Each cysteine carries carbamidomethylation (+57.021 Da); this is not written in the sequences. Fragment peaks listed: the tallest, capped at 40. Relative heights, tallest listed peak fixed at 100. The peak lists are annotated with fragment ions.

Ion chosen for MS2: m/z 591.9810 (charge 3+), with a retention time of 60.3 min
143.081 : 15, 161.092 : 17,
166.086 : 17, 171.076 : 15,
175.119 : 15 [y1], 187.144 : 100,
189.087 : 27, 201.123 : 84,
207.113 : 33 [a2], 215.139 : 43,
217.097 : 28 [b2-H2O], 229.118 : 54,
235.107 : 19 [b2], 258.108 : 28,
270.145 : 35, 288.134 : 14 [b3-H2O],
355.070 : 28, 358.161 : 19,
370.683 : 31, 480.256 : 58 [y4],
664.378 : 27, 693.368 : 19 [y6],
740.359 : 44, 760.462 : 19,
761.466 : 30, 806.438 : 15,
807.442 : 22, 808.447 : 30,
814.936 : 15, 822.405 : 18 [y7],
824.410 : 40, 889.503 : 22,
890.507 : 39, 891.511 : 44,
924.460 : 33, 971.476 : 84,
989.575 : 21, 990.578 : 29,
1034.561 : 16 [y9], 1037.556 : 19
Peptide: FSAPSHIVLENVTFGR
Assignment confidence: fairly confident
Elemental formula: C81H124N22O23
Error: +0.1 ppm
Matched intensity: 17%
Bond coverage: 6 of 15
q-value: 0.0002

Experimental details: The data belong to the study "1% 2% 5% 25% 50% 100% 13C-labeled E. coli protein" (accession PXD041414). Source species: Escherichia coli. Conditions of this sample: material: cells; medium: M9 minimal medium with glucose; extract: TCA-acetone protein extract, FASP tryptic digest; treatment: 13C-glucose labelling; dose: 5% 13C atom abundance. Digest: trypsin. Fragmentation: HCD; instrument: Orbitrap Fusion.